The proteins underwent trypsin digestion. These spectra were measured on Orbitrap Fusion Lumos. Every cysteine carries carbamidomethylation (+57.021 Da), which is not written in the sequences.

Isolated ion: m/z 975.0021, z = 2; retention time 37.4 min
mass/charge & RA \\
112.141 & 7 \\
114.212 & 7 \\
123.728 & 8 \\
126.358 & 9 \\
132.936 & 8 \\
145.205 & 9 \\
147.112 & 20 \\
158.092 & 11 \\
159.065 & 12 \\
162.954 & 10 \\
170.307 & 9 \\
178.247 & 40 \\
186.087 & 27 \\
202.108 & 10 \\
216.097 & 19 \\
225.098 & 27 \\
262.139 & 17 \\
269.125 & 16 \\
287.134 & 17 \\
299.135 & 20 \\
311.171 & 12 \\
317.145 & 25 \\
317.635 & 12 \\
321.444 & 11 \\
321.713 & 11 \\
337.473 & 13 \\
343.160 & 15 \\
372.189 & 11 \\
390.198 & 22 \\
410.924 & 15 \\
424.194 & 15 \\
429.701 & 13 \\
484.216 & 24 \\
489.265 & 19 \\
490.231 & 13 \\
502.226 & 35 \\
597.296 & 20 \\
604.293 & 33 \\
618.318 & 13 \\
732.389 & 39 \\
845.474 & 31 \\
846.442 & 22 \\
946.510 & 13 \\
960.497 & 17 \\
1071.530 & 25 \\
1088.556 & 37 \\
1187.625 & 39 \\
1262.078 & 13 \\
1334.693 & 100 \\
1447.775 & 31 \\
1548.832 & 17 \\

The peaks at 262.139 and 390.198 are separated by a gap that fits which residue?
The residue mass of glutamine (Q) is 128.059, which matches the gap of 128.059.

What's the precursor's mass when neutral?
That works out to 1947.990 Da: (m/z − 1.00728) × 2.

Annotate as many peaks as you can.
147.11 [y1+]; 262.14 [y2+]; 390.20 [y3+]; 489.27 [y4+]; 604.29 [y5+]; 732.39 [y6+]; 845.47 [y7+]; 960.50 [y8+]; 1088.56 [y9+]; 1187.63 [y10+]; 1334.69 [y11+]; 1447.78 [y12+]; 1548.83 [y13+]; 186.09 [b2+]; 287.13 [b3+]; 502.23 [b5+]; 372.19 [y3-H2O+]; 1071.53 [y9-NH3+]; 269.13 [b3-H2O+]; 484.22 [b5-H2O+]; 597.30 [b6-H2O+]; 158.09 [a2+]; 216.10 [int(TN)]; 299.14 [int(TNT-H2O)]; 317.15 [int(TNT)]; 343.16 [int(VQD)]; 490.23 [int(FVQD)]

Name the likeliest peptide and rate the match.
NATNTIFVQDIKDVQDK
Certainty: 99%

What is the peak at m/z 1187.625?
Identity of m/z 1187.625: y10+ - the last 10 residues (VQDIKDVQDK), charge 1+.

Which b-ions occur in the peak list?
b2, b3 and b5.

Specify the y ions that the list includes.
y1, y2, y3, y4, y5, y6, y7, y8, y9, y10, y11, y12 and y13.

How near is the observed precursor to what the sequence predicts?
From the calculated m/z, 975.0024, an error of -0.3 ppm follows.